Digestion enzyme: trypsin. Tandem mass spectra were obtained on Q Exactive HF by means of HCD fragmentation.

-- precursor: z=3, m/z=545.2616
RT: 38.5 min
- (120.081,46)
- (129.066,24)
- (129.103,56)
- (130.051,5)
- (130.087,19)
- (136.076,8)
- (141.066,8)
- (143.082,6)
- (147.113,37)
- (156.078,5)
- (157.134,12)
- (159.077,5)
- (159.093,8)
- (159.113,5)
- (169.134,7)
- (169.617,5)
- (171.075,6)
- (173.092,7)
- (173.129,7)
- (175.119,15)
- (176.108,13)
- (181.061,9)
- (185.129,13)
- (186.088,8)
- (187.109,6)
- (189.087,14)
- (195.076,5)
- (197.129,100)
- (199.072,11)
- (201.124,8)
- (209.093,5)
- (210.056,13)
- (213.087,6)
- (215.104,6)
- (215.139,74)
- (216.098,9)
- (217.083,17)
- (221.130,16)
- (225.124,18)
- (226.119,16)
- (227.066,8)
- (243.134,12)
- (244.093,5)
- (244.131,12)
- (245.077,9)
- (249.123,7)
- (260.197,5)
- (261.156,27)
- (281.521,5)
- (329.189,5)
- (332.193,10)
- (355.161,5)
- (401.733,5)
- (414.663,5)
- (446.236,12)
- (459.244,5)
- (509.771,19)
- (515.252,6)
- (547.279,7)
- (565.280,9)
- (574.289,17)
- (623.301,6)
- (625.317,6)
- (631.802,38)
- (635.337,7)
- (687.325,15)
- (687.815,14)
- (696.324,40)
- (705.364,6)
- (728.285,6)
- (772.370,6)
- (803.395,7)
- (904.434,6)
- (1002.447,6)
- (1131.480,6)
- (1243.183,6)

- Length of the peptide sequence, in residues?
  Length: 14 residues.

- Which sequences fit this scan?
  1) EIEDETDRVTGQNK (prob. 99%)

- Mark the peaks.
  y1+	147.113
y2+	261.156
y4+	446.236
y5+	547.279
y7++	401.733
y8++	459.244
y9++	509.771
y10++	574.289
y11++	631.802
y12++	696.324
b2+	243.134
y1-H2O+	129.103
y1-NH3+	130.087
y2-NH3+	244.131
y10-H2O++	565.280
y12-NH3++	687.815
b2-H2O+	225.124
a2+	215.139

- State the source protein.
  Dynamin (dyn-1, P39055, Caenorhabditis elegans), residues 102 to 115.

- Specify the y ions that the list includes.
  y1, y2, y4, y5, y7, y8, y9, y10, y11 and y12.

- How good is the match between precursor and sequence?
  The error is +2.4 ppm relative to the theoretical m/z of 545.2603.